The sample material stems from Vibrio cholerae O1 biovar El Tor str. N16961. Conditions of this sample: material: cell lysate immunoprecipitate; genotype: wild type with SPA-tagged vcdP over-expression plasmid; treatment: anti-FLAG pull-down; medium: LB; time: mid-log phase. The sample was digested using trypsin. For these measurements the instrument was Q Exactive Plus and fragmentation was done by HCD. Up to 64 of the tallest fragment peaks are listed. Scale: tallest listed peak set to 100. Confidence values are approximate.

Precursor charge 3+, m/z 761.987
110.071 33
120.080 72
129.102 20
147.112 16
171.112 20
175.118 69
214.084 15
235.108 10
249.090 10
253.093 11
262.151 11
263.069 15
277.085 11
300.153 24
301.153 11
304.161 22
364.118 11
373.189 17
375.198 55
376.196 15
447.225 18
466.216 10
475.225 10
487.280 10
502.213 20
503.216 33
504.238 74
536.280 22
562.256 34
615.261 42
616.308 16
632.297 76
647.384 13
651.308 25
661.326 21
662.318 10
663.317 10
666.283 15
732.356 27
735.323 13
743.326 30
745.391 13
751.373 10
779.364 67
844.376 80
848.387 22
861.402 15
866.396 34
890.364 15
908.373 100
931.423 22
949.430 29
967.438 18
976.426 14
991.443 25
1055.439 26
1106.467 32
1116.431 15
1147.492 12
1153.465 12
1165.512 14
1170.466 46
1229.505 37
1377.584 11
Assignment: LGEVHDGASTM[Oxidation]DFM[Oxidation]EQEAER - 0.99
Modifications: oxidation on M11 and oxidation on M14; Chemical formula: C92H142N26O38S2; Explained intensity: 71%; Protein match: Elongation factor G 2 (fusA2, Q9KPM5); Protein positions: 37-56; Precursor neutral mass: 2282.939 Da; Stretches of unproven order: L1-G2, V4-H5, G7-A8, M14-E15
Peak labels: y7 = 908.373 | y7-CH4SO = 844.376 | y5 = 632.297 | y4 = 504.238 | imm(F) = 120.080 | y1 = 175.118 | b8 = 779.364 | y3 = 375.198 | y9 = 1170.466 | b12^2+ = 615.261 | b12 = 1229.505 | b9 = 866.396 | imm(H) = 110.071 | y9-CH4SO = 1106.467 | y6-H2O = 743.326 | b10-H2O = 949.430 | y8 = 1055.439 | y8-CH4SO = 991.443 | b6 = 651.308 | b3 = 300.153 | y2 = 304.161 | b5 = 536.280 | b9-H2O = 848.387 | b2 = 171.112 | b10 = 967.438 | M[Oxidation]D internal = 263.069 | y7-H2O = 890.364 | b12-CH4SO = 1165.512 | HD internal = 253.093 | M[Oxidation]E internal = 277.085 | TM[Oxidation]D internal = 364.118 | a8 = 751.373 | TM[Oxidation] internal = 249.090